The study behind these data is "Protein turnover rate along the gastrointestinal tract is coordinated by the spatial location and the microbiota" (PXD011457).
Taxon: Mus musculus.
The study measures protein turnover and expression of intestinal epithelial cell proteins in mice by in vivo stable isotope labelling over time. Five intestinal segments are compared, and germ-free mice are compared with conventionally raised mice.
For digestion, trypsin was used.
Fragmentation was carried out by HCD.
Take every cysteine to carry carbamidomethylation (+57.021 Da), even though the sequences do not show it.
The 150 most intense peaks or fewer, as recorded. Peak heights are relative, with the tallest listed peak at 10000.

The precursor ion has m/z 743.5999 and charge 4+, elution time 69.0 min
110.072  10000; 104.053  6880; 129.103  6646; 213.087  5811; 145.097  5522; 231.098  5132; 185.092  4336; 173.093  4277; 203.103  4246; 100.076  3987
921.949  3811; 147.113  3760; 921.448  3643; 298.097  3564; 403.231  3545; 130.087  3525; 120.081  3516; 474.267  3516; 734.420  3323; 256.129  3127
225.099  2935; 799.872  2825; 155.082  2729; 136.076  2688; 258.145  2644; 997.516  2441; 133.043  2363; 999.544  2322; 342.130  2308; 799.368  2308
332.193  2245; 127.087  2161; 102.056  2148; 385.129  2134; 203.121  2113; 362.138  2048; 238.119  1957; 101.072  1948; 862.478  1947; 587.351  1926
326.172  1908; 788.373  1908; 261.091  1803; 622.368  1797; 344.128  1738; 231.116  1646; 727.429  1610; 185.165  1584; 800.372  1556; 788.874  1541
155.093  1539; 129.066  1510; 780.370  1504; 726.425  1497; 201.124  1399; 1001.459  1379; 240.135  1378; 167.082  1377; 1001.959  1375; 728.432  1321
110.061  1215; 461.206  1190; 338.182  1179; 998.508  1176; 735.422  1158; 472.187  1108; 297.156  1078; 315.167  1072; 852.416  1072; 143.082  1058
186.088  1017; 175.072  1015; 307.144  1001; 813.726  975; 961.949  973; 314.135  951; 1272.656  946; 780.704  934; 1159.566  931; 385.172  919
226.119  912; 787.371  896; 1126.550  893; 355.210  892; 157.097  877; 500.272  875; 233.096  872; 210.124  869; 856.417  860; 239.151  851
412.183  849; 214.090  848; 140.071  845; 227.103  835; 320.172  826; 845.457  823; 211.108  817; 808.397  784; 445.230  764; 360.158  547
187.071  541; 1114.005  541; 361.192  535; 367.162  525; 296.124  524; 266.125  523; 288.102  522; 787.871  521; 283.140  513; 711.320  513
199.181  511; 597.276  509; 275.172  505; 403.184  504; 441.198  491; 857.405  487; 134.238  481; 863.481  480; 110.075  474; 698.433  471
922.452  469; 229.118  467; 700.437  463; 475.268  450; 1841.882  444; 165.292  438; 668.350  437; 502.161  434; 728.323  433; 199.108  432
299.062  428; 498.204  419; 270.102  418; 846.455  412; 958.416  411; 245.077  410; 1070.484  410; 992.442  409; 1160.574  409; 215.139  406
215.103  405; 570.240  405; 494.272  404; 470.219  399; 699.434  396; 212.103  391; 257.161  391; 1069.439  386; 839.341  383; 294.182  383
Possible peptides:
1. ATTEMVLSHCPEDVELCHQFIAAGQK: 0.99
Calculated monoisotopic mass: 2970.3674 Da
Precursor error: +1.0 ppm
Bond coverage: 17 of 25
Protein match: Asparaginyl-tRNA synthetase (Nars2, Q8BGV0)
Species: Mus musculus
Observed mass: 2970.370 Da
Residues whose order the peaks leave open: A1-T2, T3-E4, M5-V6, L7-H9, P11-E12, D13-E15
Peak identities:
- 101.072: immonium Q
- 102.056: immonium E
- 104.053: immonium M
- 110.072: immonium H
- 120.081: immonium F
- 129.066: internal AG
- 129.103: y1-H2O
- 130.087: y1-NH3
- 133.043: immonium C(cam)
- 143.082: internal AA
- 145.097: a2
- 147.113: y1
- 155.082: b2-H2O
- 173.093: b2
- 185.092: internal TT-H2O
- 186.088: internal GQ
- 199.108: internal PE-CO
- 201.124: internal LS
- 203.103: internal TT
- 203.121: internal MV-CO
- 211.108: internal VE-H2O
- 213.087: internal TE-H2O
- 214.090: internal TE-H2O M+1
- 215.103: internal DV
- 225.099: internal SH
- 227.103: internal PE
- 229.118: internal VE
- 231.098: internal TE
- 231.116: internal MV
- 233.096: internal EM-CO
- 245.077: internal ED
- 256.129: b3-H2O
- 257.161: y2-H2O
- 258.145: y2-NH3
- 261.091: internal EM
- 266.125: internal HQ
- 270.102: internal HC-CO
- 275.172: y2
- 294.182: y6++
- 298.097: internal HC
- 315.167: y3-NH3
- 320.172: internal LSH-H2O
- 332.193: y3
- 338.182: internal LSH
- 342.130: internal PED
- 344.128: internal TEM-H2O
- 360.158: internal EMV
- 362.138: internal TEM
- 385.129: internal SHC
- 385.172: b4-H2O
- 403.184: b4
- 403.231: y4
- 441.198: internal PEDV
- 461.206: internal TEMV
- 474.267: y5
- 475.268: y5 M+1
- 500.272: y9++
- 502.161: internal CPED
- 570.240: internal PEDVE
- 587.351: y6
- 734.420: y7
- 735.422: y7 M+1
- 780.370: y20+++
- 780.704: y20+++ M+1
- 808.397: y14++
- 845.457: y8-NH3
- 846.455: y8-NH3 M+1
- 862.478: y8
- 863.481: y8 M+1
- 921.448: y16++
- 921.949: y16++ M+1
- 922.452: y16++ M+2
- 999.544: y9
- 1001.459: y17++
- 1001.959: y17++ M+1
- 1159.566: y10
- 1160.574: y10 M+1
- 1272.656: y11
- 1841.882: y16